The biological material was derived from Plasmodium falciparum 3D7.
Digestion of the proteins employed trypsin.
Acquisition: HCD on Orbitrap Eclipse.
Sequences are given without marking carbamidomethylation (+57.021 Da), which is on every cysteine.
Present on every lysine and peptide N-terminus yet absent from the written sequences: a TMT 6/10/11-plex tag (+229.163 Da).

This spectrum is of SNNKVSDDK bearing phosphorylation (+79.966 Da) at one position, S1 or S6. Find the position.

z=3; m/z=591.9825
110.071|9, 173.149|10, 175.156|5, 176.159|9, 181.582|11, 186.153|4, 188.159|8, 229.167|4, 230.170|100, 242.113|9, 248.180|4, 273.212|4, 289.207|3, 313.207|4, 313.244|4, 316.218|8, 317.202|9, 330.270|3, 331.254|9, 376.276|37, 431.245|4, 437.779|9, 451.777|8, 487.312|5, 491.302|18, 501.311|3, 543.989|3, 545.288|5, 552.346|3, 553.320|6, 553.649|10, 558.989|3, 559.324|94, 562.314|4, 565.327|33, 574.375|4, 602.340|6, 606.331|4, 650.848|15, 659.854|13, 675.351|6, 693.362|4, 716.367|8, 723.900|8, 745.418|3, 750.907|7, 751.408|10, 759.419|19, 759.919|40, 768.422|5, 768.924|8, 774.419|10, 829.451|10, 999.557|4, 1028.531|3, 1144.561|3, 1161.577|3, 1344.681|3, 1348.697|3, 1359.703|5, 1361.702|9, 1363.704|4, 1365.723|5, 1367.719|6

The modification is placed on S6, which gives SNNKVS(ph)DDK. Looking at b1 at 317.202, b4²⁺ at 451.777 and b3 at 545.288, the match is with S6, not with S1.

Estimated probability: 0.99
Fragment annotation: intact tag (230.170) | p-H3PO4³⁺ (559.324) | y1 (376.276) | y2 (491.302) | b8-H3PO4²⁺ (650.848) | y5-H3PO4 (774.419) | b1 (317.202) | b4²⁺ (451.777) | y4-H3PO4 (675.351) | b3 (545.288) | y3 (606.331) | b2 (431.245) | b5²⁺ (501.311) | a1 (289.207)